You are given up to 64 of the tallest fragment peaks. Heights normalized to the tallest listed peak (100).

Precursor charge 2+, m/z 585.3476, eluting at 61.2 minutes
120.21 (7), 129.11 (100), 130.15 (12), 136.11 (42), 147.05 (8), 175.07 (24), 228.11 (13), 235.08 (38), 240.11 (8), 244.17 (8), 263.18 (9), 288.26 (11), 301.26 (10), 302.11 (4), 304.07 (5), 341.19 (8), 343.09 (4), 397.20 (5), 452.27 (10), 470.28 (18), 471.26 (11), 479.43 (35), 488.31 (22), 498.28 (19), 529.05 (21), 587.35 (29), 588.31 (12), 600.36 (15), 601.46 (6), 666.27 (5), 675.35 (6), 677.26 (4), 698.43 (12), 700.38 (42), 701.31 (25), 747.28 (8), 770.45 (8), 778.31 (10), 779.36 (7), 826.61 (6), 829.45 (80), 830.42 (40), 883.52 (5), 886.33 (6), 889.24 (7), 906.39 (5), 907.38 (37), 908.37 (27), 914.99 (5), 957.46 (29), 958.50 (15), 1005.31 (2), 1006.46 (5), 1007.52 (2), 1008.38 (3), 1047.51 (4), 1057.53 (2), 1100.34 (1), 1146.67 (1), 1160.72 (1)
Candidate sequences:
#1 (+42.01)-AVKELVALER (99%)
Modified residues: acetylation on the N-terminus
Formula: C52H92N14O16
Monoisotopic mass: 1168.6816 Da
Error: -0.8 ppm
Bonds covered: 8 of 9
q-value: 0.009
Labelled peaks: 175.07 [y1], 304.07 [y2], 341.19 [b3], 452.27 [b4-18], 470.28 [b4], 479.43 [y8^2+], 488.31 [y4], 498.28 [b9^2+], 529.05 [y9^2+], 587.35 [y5], 588.31 [y5 iso1], 700.38 [y6], 701.31 [y6 iso1], 829.45 [y7], 830.42 [y7 iso1], 957.46 [y8], 958.50 [y8 iso1]

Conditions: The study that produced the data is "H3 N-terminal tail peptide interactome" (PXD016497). This sample is of Xenopus laevis origin. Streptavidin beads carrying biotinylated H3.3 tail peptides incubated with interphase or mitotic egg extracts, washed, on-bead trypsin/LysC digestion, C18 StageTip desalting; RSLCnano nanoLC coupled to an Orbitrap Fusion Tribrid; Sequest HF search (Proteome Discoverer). Experimental condition: material: egg extract; extract: biotinylated H3.3 N-terminal tail peptide pull-down, streptavidin beads. The protein sample was treated with trypsin for digestion. Fragmented using HCD. Fragments were measured at unit resolution, so match them within 0.5 m/z.